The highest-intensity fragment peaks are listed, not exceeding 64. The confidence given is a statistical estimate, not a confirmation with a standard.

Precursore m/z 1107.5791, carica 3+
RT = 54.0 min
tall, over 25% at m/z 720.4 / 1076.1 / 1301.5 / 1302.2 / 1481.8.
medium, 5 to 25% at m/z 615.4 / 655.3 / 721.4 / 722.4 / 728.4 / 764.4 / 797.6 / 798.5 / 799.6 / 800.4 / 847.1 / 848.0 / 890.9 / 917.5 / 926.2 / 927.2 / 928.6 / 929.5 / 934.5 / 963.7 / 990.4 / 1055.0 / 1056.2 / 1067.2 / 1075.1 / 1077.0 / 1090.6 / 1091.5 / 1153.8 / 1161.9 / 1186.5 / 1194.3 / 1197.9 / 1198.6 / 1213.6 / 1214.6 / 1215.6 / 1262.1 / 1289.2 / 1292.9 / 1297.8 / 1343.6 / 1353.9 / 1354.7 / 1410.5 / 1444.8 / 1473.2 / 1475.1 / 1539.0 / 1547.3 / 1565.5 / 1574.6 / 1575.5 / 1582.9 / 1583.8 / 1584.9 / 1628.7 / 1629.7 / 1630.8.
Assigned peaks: 615.4 -> y5, 728.4 -> y6, 1213.6 -> y11, 1628.7 -> y15, 1301.5 -> y23++, 1473.2 -> y28++, 720.4 -> b6, 797.6 -> b13++, 847.1 -> b14++, 890.9 -> b15++, 926.2 -> b16++, 990.4 -> b17++, 1161.9 -> b20++, 1197.9 -> b21++, 1262.1 -> b22++, 1353.9 -> b24++, 1410.5 -> b25++
Assignment: (tmt)-FGGGGDAGSK(tmt)GPM(ox)VSAQESQAQAILQQAR
Estimated probability: 99%
Other candidates: none found
PTMs: a TMT 6/10/11-plex tag on the N-terminus, a TMT 6/10/11-plex tag on K10 and oxidation on M13
Chemical formula: C134[13C]8H232N40[15N]2O47S
Theoretical neutral mass: 3319.6985 Da
Share of listed intensity explained: 27%
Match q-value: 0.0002
Protein: Collagen alpha-1(V) chain (Col5a1, O88207)
Location: 526-554
Taxon: Mus musculus
Stretches of unproven order: G2-D6, A7-M13, S19-Q20, Q26-R29

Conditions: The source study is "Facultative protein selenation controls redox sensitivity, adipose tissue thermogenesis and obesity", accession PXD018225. Sample species: Mus musculus. Digest: trypsin. MS instrument: LTQ Orbitrap Velos | fragmentation: CID. MS2 resolution: low (0.5 m/z tolerance).